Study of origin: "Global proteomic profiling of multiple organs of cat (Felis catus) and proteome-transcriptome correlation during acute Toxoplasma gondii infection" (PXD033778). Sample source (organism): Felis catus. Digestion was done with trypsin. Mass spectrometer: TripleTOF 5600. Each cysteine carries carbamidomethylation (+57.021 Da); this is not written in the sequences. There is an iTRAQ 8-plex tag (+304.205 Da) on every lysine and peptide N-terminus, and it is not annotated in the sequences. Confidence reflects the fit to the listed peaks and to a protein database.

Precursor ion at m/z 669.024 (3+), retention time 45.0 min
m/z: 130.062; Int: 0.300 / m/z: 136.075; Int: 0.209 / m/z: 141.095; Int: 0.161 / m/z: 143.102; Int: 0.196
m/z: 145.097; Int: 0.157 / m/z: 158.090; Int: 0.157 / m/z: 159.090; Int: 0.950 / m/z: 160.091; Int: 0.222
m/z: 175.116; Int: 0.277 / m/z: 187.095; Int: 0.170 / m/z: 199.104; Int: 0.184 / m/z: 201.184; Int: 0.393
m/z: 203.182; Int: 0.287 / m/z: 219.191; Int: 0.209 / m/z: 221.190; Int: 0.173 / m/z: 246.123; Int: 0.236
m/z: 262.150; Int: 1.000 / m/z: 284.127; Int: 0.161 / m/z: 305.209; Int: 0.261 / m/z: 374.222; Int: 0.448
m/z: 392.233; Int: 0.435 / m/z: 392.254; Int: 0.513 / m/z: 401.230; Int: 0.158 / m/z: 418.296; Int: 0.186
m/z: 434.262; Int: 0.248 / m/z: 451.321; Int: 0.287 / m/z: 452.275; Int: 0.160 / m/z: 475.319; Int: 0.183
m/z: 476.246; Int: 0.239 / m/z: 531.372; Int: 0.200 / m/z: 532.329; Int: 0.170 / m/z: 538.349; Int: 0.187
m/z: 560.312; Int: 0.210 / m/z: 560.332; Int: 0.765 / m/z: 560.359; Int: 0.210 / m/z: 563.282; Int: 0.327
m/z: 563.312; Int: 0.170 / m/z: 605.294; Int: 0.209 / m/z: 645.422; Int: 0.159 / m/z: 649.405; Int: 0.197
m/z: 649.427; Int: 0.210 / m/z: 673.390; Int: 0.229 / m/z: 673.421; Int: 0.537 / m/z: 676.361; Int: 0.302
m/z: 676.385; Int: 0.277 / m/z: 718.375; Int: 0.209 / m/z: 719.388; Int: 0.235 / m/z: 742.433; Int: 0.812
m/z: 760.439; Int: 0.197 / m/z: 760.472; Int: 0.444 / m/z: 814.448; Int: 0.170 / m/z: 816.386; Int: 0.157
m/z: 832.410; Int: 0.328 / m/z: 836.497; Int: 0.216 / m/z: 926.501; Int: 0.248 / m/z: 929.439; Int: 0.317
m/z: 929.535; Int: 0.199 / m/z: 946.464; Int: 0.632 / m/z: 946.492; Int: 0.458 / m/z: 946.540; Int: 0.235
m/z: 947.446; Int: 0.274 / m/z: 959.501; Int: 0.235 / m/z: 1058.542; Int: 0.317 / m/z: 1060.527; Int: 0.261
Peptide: SPAISWINNLEVDSR [0.99]
Modifications: only the fixed ones | Formula: C81[13C]7H141N24[15N]O28 | Theoretical neutral mass: 2004.0583 Da | Explained intensity: 39% | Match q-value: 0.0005 | Species: Felis catus | Measured neutral mass: 2004.050 Da | Residues whose order the peaks leave open: S1-A3, V12-D13
Marked peaks:
* 158.090 = y1-NH3
* 159.090 = imm. W
* 160.091 = imm. W isotope
* 175.116 = y1
* 262.150 = y2
* 476.246 = y4
* 532.329 = a3
* 560.332 = b3
* 605.294 = y5
* 645.422 = a4
* 673.421 = b4
* 718.375 = y6
* 742.433 = b5-H2O
* 760.439 = b5
* 832.410 = y7
* 929.439 = y8-NH3
* 946.464 = y8
* 946.540 = b6